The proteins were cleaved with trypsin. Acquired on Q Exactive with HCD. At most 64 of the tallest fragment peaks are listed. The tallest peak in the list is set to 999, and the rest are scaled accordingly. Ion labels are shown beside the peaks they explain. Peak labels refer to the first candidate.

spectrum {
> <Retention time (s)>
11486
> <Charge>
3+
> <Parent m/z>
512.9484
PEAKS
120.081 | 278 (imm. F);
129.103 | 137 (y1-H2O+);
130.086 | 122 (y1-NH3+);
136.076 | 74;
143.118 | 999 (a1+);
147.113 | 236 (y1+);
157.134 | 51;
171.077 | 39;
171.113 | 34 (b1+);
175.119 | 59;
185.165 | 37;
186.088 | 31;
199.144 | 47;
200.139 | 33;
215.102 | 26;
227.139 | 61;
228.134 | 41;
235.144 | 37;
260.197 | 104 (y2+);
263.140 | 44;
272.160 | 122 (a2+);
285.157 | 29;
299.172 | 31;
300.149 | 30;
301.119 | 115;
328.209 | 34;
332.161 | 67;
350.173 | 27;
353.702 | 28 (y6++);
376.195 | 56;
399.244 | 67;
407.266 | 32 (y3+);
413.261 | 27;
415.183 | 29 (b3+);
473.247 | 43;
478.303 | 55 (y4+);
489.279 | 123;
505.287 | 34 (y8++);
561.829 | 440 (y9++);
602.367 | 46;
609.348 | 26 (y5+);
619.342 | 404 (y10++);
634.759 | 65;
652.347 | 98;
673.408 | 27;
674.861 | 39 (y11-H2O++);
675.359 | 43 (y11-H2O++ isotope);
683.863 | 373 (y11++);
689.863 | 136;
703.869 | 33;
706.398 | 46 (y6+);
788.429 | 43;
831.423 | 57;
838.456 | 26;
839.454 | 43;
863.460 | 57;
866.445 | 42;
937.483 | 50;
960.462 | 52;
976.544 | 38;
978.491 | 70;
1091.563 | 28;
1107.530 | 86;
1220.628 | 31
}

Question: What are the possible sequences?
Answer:
1) [Carbamidomethyl]-LEDIRFPMAFIK (prob. 0.85)

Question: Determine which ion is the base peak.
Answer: The identity of the m/z 143.118 peak is a1+: the first residue (L), charge 1+, minus CO.

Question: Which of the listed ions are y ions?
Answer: y1, y2, y3, y4, y5, y6, y8, y9, y10 and y11.

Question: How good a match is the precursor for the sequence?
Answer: The m/z should be 512.9463 in theory, so the error is +4.1 ppm.